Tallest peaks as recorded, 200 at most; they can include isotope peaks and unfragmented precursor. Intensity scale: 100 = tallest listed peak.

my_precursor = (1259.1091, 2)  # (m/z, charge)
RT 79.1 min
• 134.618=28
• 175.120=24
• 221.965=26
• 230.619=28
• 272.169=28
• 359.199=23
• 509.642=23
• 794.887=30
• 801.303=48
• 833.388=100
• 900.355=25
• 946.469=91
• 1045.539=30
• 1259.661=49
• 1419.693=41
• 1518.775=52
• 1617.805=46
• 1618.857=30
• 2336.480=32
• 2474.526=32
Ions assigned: y7 = 833.388; y8 = 946.469; y13 = 1518.775; b8 = 801.303; y14 = 1617.805; y12 = 1419.693; y9 = 1045.539; y2 = 272.169; b9 = 900.355; y1 = 175.120; y3 = 359.199
Ranking:
1. (-17.03)-QLADGSMDVVVC(+57.02)TLVLC(+57.02)SVQSPR, probability 90%
Molecular formula: C105H177N29O36S3
Theoretical neutral mass: 2516.2073 Da
Intensity explained: 65%
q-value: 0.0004

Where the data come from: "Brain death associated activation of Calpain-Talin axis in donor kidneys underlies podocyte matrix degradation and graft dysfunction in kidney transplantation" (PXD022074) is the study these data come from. Organism: Homo sapiens. Recorded for this sample: run type: fraction series; material: kidney cortex biopsy, pooled; fraction: gel slice 19. The protease here was trypsin. The instrument was Q Exactive HF.